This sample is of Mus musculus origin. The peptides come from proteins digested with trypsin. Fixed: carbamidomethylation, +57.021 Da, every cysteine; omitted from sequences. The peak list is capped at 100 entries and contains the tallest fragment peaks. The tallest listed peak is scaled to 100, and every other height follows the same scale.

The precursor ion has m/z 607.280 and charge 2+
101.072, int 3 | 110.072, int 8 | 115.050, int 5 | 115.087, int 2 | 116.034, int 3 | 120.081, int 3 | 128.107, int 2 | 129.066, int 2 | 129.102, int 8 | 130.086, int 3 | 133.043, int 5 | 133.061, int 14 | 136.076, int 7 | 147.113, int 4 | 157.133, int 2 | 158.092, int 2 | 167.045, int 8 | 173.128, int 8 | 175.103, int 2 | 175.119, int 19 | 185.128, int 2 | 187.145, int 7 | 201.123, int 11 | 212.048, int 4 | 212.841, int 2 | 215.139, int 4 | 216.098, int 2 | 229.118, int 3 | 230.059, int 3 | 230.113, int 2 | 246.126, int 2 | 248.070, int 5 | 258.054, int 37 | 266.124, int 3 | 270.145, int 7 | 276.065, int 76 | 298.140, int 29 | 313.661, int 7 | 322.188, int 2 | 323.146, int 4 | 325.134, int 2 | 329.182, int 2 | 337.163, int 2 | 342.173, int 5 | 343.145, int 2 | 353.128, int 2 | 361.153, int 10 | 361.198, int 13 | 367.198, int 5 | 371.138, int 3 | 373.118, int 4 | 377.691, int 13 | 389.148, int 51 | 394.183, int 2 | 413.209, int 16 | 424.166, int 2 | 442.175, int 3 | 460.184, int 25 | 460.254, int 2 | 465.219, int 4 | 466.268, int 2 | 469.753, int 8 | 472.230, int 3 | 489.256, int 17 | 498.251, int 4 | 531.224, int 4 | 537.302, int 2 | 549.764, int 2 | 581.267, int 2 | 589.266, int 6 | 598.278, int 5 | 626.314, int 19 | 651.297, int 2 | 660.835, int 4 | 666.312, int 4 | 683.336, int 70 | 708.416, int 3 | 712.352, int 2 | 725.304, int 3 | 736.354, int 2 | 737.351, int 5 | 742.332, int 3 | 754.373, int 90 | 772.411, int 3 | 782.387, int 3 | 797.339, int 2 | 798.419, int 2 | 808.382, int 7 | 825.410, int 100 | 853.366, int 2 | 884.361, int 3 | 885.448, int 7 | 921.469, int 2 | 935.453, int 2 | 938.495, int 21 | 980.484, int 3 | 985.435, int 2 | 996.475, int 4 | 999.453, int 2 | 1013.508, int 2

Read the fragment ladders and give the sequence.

Precursor (2+) at m/z 607.280: neutral mass 1212.545 Da.

Beginning at water plus a proton (19.018), read the y ions from the C-terminus:
y1 175.119: +156.101 = R
y2 361.198: +186.079 = W
y3 489.256: +128.058 = Q
y4 626.314: +137.058 = H
y5 683.336: +57.022 = G
y6 754.373: +71.037 = A
y7 825.410: +71.037 = A
y8 938.495: +113.085 = L/I
Final y -> MH+: 275.06 = a gap that may be C(+57.02) + D (this step gives no order)

b ladder as read from the N-terminus, with a proton (1.007) as the base:
b1 116.034: +115.027 = possibly D
b2 276.065: +160.031 = C(+57.02)
b3 389.148: +113.083 = L/I
b4 460.184: +71.036 = A
b5 531.224: +71.040 = A
b7 725.304: +194.080 = a gap that may be G + H (this step gives no order)
b8 853.366: +128.062 = Q
Going from the last b ion to the whole peptide (MH+ minus water): 342.18 = a gap that may be R + W (this step gives no order)

These steps get as far as [115.027 Da]CLAAGHQWR, leaving the gaps open. Each L may be isoleucine.

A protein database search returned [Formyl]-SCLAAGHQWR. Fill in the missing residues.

115.027 = [Formyl]-S (calculated 115.027)
Whole peptide: calculated 1212.546 Da, measured 1212.545.

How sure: strong, 90%
Peak annotations: {"imm. Q": 101.072, "imm. H": 110.072, "b1+": 116.034, "internal-AG": 129.066, "imm. C(cam)": 133.043, "internal-LA-CO": 157.133, "y1-NH3+": 158.092, "y1+": 175.119, "internal-LA": 185.128, "a2+": 248.070, "b2-H2O+": 258.054, "internal-HQ": 266.124, "b2+": 276.065, "internal-GHQ": 323.146, "internal-AAGH": 337.163, "y5++": 342.173, "a3+": 361.153, "y2+": 361.198, "b3-H2O+": 371.138, "y6++": 377.691, "b3+": 389.148, "internal-AGHQ": 394.183, "y7++": 413.209, "b4-H2O+": 442.175, "b4+": 460.184, "y8++": 469.753, "y3-NH3+": 472.230, "y3+": 489.256, "b5+": 531.224, "y9++": 549.764, "p-H2O++": 598.278, "y4+": 626.314, "y5-NH3+": 666.312, "y5+": 683.336, "b7+": 725.304, "y6-NH3+": 737.351, "y6+": 754.373, "y7-NH3+": 808.382, "y7+": 825.410, "b8+": 853.366, "y8-NH3+": 921.469, "y8+": 938.495}